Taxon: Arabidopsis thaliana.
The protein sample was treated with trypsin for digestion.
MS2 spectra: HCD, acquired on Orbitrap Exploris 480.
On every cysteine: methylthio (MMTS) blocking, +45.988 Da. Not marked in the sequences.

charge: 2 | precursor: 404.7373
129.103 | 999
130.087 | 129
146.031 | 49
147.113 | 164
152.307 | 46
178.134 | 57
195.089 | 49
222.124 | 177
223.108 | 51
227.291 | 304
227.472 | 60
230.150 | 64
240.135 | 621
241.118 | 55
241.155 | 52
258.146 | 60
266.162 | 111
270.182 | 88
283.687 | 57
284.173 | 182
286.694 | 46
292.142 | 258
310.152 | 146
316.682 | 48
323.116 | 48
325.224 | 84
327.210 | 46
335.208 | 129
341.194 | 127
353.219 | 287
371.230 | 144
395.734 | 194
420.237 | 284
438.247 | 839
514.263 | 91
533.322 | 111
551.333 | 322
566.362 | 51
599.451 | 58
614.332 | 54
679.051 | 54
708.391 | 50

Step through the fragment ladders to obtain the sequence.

Given a precursor m/z of 404.7373 and a charge of 2+, the neutral mass equals 807.460 Da.

y-ion ladder, read starting at the C-terminus, from H2O plus a proton (19.018):
y1 147.113: +128.095 = K
y2 284.173: +137.060 = H
y3 341.194: +57.021 = G
y4 438.247: +97.053 = P
y5 551.333: +113.086 = L/I
Delta (MH+ - last y): 257.13 = a gap consistent with A + W, or E + K, or R + T

The b ladder begins at 1.007 (a proton) and is read from the N-terminus:
b2 258.146: +257.139 = a gap consistent with E + K, or R + T
b3 371.230: +113.084 = L/I

From these steps alone: [257.139 Da]LPGHK. Any L could be I.

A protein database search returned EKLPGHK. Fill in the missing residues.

The gap of 257.139 is EK, calculated 257.138.
Total: 807.460 Da calculated, 807.460 Da from the precursor.

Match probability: 0.99
Peaks accounted for: 129.103 = y1-H2O, 130.087 = y1-NH3, 147.113 = y1, 195.089 = internal GH, 230.150 = a2, 240.135 = b2-H2O, 241.118 = b2-NH3, 258.146 = b2, 266.162 = y2-H2O, 284.173 = y2, 292.142 = internal PGH, 341.194 = y3, 353.219 = b3-H2O, 371.230 = b3, 395.734 = precursor-H2O 2+, 420.237 = y4-H2O, 438.247 = y4, 551.333 = y5